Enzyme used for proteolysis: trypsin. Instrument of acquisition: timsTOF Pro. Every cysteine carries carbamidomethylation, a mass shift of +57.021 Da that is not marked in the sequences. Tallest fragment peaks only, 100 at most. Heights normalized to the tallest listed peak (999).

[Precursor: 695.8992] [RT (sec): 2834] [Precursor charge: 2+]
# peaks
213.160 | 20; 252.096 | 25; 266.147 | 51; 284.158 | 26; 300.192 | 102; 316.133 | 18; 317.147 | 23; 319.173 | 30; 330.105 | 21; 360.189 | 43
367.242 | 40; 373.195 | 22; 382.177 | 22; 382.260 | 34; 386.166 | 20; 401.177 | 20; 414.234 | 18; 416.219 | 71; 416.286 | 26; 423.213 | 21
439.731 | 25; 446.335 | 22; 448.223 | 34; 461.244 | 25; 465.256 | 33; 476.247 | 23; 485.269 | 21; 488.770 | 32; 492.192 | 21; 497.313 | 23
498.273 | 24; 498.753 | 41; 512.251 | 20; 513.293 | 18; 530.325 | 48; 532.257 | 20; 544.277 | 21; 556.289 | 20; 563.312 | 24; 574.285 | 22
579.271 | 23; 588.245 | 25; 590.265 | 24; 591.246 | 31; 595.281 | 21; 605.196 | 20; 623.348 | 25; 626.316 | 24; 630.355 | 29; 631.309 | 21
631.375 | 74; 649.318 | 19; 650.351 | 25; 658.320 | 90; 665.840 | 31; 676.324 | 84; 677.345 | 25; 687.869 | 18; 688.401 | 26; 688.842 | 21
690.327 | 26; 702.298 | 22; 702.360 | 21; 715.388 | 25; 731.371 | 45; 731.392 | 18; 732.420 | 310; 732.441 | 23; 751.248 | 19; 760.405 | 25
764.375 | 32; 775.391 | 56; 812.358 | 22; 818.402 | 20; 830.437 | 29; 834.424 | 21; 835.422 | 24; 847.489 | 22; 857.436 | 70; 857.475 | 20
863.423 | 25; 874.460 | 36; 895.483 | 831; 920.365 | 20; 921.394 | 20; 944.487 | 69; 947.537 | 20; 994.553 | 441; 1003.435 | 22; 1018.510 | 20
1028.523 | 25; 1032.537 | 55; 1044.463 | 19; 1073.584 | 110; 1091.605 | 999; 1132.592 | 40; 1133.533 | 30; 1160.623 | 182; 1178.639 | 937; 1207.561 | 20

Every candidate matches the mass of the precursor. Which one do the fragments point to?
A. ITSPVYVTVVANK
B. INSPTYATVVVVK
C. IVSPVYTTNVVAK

C, sequence IVSPVYTTNVVAK.

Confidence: 0.99
Fragment ions: 213.160 (b2+) | 266.147 (internal VSP-H2O) | 284.158 (internal VSP) | 300.192 (b3+) | 360.189 (internal PVY) | 414.234 (internal TNVV) | 416.286 (y4+) | 439.731 (y8-NH3++) | 488.770 (y9-H2O++) | 530.325 (y5+) | 630.355 (y12-H2O++) | 631.375 (y6+) | 676.324 (internal PVYTTN) | 715.388 (y7-NH3+) | 732.420 (y7+) | 895.483 (y8+) | 994.553 (y9+) | 1073.584 (y10-H2O+) | 1091.605 (y10+) | 1160.623 (y11-H2O+) | 1178.639 (y11+)